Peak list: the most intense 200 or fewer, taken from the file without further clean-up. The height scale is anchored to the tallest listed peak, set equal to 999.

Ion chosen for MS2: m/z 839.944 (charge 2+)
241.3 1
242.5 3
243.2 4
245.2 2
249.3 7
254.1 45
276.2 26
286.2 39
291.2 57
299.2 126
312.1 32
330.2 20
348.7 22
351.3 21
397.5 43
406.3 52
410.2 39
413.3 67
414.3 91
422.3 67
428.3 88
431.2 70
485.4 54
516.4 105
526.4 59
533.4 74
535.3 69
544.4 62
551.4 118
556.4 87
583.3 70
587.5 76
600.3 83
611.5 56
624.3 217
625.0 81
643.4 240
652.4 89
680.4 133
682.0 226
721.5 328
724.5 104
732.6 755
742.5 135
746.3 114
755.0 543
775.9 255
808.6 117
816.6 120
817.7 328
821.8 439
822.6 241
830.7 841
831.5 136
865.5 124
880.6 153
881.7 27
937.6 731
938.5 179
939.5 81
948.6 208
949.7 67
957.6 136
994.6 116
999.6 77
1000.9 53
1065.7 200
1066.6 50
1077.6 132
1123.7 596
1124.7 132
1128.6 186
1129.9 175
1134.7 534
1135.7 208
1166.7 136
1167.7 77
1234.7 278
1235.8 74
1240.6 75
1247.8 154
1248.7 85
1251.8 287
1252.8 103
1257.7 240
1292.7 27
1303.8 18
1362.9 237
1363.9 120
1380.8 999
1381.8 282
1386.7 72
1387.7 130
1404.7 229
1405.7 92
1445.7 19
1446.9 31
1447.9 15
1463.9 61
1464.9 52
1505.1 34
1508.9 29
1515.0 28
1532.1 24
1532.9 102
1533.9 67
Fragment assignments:
422.3 → y3
551.4 → y4
680.4 → y5
397.5 → y6^2
880.6 → y7
937.6 → y8
1123.7 → y9
1251.8 → y10
1380.8 → y11
1508.9 → y12
755.0 → y12^2
299.2 → b2
428.3 → b3
556.4 → b4
742.5 → b5
999.6 → b8
1128.6 → b9
1257.7 → b10
1404.7 → b11
1532.9 → b12
533.4 → y4-H2O
1234.7 → y10-NH3
410.2 → b3-H2O
724.5 → b5-H2O
1240.6 → b10-NH3
1386.7 → b11-H2O
1387.7 → b11-NH3
1515.0 → b12-H2O
830.7 → parent-H2O^2
881.7 → y7 13C
938.5 → y8 13C
1124.7 → y9 13C
1235.8 → y10-NH3 13C
1252.8 → y10 13C
1381.8 → y11 13C
1405.7 → b11 13C
1533.9 → b12 13C
Top candidate: [Carbamidomethyl]-IKEQWGSLEEFKK (confidence 85%); anything else (confidence 15%)
Intensity explained: 48%
Cleavages seen: 12 of 12
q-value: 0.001
Species: Staphylococcus aureus
Observed mass: 1677.873 Da

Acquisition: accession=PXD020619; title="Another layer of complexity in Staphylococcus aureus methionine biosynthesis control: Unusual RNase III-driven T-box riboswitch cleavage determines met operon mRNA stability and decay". Sample from Staphylococcus aureus subsp. aureus str. Newman. Experimental condition: strain: Newman; material: cells; medium: chemically defined medium without methionine; treatment: methionine addition after methionine deprivation; dose: 10 mM methionine. Proteins were proteolysed with trypsin. MS2 resolution: low (0.5 m/z tolerance).